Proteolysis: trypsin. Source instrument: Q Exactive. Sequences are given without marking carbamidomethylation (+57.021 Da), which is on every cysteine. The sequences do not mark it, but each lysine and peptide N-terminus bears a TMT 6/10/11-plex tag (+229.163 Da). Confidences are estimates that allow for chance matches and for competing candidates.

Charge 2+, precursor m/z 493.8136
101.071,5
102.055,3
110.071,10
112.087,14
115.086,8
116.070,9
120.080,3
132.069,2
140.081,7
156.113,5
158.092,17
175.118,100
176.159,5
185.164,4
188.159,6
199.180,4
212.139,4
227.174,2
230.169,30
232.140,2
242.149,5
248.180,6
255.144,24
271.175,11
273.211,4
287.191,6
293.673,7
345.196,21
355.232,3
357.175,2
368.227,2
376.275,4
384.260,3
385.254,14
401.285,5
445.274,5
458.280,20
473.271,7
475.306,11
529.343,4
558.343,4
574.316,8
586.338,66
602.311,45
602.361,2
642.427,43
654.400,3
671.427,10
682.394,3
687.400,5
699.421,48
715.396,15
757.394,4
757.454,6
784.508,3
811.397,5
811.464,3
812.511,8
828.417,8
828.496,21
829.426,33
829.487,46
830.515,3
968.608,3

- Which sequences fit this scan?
  DLAGLLR
Chance of being right: 85%

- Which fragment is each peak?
  y_1 175.118
y_3 401.285
y_5 529.343
y_6 642.427
b_1 345.196
b_2 458.280
b_4 586.338
b_5 699.421
b_6 812.511
y_1-17 158.092
y_2-17 271.175
y_3-17 384.260
a_4 558.343
a_5 671.427
a_6 784.508
LL-28 internal 199.180
LL internal 227.174
LAG internal 242.149
LAGL internal 355.232
Imm-R-17 112.087
cleaved tag 230.169

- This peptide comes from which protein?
  VWFA domain-containing protein (NEMVEDRAFT_v1g243265, A7S6T1), residues 77 to 83.

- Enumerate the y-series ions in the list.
  y1, y3, y5 and y6.